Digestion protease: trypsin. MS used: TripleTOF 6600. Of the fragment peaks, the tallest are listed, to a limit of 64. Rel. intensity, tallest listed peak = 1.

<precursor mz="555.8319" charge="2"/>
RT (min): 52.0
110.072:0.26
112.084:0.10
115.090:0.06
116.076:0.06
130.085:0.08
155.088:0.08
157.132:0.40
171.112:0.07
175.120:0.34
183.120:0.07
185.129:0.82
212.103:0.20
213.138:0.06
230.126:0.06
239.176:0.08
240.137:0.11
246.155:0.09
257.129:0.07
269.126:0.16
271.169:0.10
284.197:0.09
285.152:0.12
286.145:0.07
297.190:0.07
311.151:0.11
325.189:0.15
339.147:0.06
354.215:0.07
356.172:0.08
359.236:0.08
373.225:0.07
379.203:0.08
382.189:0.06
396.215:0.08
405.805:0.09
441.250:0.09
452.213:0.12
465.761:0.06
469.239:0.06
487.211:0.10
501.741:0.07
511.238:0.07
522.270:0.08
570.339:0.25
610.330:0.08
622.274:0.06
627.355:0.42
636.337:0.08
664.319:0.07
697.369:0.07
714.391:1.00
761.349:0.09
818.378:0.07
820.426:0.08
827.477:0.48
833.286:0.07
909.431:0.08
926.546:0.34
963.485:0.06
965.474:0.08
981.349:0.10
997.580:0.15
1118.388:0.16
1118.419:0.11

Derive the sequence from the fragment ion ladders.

Converting the precursor at m/z 555.8319 (2+) to neutral mass gives 1109.649 Da.

The y-ion series, read from the C-terminus, with a start of 19.018 (water plus a proton):
y1 175.120: +156.102 = R
y2 246.155: +71.035 = A
y3 359.236: +113.081 = L/I
y5 570.339: +211.103 = maybe N + P; order not shown
y6 627.355: +57.016 = G
y7 714.391: +87.036 = S
y8 827.477: +113.086 = L/I
y9 926.546: +99.069 = V
y10 997.580: +71.034 = A
Gap between the last y ion and the whole peptide (MH+): 113.08 = L/I

b-ion ladder, read starting at the N-terminus, from a single proton (1.007):
b2 185.129: +184.122 = maybe A + L/I; order not shown
b3 284.197: +99.068 = V

Result: LAVLSG{211.103}LAR, incomplete where a mass is shown. Each L may be isoleucine.

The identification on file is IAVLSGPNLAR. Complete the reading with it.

The gap of 211.103 is PN, calculated 211.096.
Total: 1109.656 Da calculated, 1109.649 Da from the precursor.

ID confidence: 99%
Matched peaks: {"y7": 714.39, "b2": 185.13, "y8": 827.48, "y6": 627.36, "a2": 157.13, "y1": 175.12, "y9": 926.55, "y5": 570.34, "int PN": 212.10, "int GPN": 269.13, "int PNL": 325.19, "y10": 997.58, "b3": 284.20, "y2": 246.16, "y3": 359.24, "y6-NH3": 610.33, "y7-NH3": 697.37, "int AV": 171.11}